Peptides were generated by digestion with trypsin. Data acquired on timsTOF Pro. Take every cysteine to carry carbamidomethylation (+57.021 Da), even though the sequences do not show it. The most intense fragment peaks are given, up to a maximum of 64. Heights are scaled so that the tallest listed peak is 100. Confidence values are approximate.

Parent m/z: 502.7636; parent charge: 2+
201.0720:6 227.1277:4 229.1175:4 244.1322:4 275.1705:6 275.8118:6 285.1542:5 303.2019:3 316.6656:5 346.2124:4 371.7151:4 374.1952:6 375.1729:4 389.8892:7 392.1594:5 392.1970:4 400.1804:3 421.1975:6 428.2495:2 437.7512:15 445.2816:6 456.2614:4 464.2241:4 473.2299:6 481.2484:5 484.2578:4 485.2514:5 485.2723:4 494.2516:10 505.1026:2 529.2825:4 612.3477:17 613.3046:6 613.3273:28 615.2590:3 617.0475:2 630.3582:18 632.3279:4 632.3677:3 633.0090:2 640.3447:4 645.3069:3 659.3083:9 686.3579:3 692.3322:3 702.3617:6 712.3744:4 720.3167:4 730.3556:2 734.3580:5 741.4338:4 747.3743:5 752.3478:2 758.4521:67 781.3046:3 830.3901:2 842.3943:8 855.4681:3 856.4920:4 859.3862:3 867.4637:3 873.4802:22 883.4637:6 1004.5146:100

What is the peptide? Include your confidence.
MDKQGVAQK (99%)

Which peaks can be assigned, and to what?
y2 275.17, int QGV 285.15, y3 346.21, b3 375.17, b8-NH3^2 421.20, y4-NH3 428.25, y4 445.28, y5-NH3 485.27, precursor-NH3^2 494.25, y6-NH3 613.33, y6 630.36, b6 659.31, a7 702.36, b7 730.36, y7-NH3 741.43, y7 758.45, y8-H2O 855.47, y8 873.48, precursor 1004.51

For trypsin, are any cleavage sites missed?
Missed cleavages: 1; C-terminal to K3.

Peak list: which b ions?
b3, b6 and b7.